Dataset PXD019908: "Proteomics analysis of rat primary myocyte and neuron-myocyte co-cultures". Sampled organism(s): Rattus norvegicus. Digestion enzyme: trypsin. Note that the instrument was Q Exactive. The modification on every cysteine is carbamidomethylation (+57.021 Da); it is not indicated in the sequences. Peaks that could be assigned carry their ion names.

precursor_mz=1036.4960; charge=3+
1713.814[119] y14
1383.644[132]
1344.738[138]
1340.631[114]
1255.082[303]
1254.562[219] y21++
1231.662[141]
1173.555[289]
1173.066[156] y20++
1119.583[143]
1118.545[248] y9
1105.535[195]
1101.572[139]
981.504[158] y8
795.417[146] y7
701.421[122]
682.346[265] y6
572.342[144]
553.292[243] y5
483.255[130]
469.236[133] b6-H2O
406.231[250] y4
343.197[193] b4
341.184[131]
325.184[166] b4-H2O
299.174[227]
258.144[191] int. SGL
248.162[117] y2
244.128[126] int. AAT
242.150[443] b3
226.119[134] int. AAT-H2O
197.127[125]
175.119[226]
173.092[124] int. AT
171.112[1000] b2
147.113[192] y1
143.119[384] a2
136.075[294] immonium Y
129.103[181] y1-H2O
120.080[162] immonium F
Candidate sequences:
#1 VAATSGLYGSNLMEHTEIDHWLEFSATK	very strong, 99%
Modified residues: none; Molecular formula: C138H207N35O45S; Monoisotopic mass: 3106.4706 Da; Error: -1.4 ppm; Explained intensity: 68%; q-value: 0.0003; Order not shown by the fragments: V1-A2, S5-L7, G9-E14, H15-D19, S25-A26